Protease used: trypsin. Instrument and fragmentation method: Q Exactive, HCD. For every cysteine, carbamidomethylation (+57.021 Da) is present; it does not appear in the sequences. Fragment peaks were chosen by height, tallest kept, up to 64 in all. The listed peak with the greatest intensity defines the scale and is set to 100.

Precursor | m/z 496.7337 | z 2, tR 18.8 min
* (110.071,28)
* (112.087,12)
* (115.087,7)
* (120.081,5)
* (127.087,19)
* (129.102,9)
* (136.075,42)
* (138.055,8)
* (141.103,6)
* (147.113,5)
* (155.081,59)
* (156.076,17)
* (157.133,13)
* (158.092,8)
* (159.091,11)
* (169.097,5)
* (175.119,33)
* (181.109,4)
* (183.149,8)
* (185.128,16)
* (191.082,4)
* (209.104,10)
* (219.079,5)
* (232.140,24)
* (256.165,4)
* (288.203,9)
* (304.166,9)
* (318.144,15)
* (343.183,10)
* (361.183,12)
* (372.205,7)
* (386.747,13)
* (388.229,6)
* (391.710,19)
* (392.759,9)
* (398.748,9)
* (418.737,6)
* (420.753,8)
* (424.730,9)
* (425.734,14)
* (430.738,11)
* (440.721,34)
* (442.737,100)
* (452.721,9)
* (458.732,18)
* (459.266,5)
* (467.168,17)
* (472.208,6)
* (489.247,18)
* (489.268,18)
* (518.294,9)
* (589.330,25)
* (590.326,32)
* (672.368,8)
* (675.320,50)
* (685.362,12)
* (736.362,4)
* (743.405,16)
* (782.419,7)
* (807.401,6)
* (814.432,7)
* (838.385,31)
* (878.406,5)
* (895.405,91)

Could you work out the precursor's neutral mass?
The expression (m/z − 1.00728) × 2 evaluates to 991.453 Da.

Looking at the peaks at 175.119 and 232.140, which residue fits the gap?
A gap of 57.021 fits glycine (G), residue mass 57.021.

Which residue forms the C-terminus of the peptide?
Arginine, i.e. R.

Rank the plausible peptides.
PGYWQEGR (near certain)

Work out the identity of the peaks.
y7: 895.405
b2: 155.081
y5: 675.320
imm Y: 136.075
y1: 175.119
y6: 838.385
y2: 232.140
a2: 127.087
b3: 318.144
imm R-17: 112.087
y3: 361.183
imm W: 159.091
y1-17: 158.092

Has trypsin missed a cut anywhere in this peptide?
The peptide contains none.

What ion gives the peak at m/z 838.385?
The annotation at m/z 838.385 is y6, which stands for the last 6 residues (YWQEGR), charge 1+.